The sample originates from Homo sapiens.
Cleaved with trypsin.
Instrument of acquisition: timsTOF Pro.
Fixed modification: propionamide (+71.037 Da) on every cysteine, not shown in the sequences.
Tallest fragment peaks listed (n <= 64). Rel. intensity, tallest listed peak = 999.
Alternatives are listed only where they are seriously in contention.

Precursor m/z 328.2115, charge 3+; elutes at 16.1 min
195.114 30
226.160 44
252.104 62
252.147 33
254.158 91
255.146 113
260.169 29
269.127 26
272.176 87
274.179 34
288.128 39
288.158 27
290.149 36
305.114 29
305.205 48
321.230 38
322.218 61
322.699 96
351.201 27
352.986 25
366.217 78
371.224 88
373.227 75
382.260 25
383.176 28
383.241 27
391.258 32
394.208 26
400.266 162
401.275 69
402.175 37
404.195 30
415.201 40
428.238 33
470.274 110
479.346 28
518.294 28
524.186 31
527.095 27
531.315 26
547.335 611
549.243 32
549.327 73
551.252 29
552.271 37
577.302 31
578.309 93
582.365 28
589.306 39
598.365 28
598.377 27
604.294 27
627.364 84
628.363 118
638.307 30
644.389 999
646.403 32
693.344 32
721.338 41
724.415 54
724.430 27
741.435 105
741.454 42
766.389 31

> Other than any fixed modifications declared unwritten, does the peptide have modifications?
Nope.

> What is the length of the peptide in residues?
It contains 8 residues.

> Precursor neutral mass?
By the relation M = (m/z − 1.00728) × 3, M is 981.613 Da.

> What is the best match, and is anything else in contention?
  IKPPFKPR (prob. 0.99)

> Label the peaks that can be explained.
- internal PP, 195.114
- y2-NH3, 255.146
- y2, 272.176
- b3-H2O, 321.230
- b3-NH3, 322.218
- y5++, 322.699
- y6++, 371.224
- internal PFK, 373.227
- y3-H2O, 382.260
- y3-NH3, 383.241
- y3, 400.266
- internal KPPF, 470.274
- y4, 547.335
- y5-NH3, 627.364
- y5, 644.389
- y6-NH3, 724.415
- y6, 741.435

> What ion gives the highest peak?
At m/z 644.389 the ion is y5, which denotes the last 5 residues (PFKPR), charge 1+.